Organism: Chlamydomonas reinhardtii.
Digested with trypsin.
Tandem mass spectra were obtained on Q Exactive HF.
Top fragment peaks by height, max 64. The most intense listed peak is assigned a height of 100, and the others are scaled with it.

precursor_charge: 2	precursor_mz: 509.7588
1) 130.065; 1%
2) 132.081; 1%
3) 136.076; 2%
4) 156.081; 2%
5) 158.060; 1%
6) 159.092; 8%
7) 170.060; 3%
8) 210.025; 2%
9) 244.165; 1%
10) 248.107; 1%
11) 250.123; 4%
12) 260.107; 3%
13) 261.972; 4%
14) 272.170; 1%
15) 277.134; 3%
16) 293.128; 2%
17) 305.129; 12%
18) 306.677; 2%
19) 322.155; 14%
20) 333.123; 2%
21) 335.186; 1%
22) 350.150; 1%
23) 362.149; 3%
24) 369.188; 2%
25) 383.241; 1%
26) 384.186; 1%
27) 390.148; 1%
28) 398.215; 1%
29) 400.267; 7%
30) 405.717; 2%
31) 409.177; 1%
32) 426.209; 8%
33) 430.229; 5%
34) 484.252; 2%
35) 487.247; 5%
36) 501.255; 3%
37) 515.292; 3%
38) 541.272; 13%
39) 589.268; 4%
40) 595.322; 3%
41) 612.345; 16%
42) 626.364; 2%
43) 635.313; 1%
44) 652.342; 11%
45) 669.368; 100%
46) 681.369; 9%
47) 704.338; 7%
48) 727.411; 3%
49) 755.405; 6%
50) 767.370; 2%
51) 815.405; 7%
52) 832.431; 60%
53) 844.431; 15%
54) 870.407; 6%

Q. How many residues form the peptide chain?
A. Its length is 8 residues.

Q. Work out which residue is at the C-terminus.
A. Lysine (K)

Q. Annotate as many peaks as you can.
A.
y2: 244.165
y3: 400.267
y4: 515.292
y5: 612.345
y5(2+): 306.677
y6: 669.368
y6(2+): 335.186
y7: 832.431
b2: 350.150
y3-NH3: 383.241
y5-NH3: 595.322
y6-NH3: 652.342
y7-NH3: 815.405
a2: 322.155
internal PDR: 369.188
internal GPDR: 426.209
immonium Y: 136.076
immonium W: 159.092

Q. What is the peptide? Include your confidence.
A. WYGPDRPK - high, 99%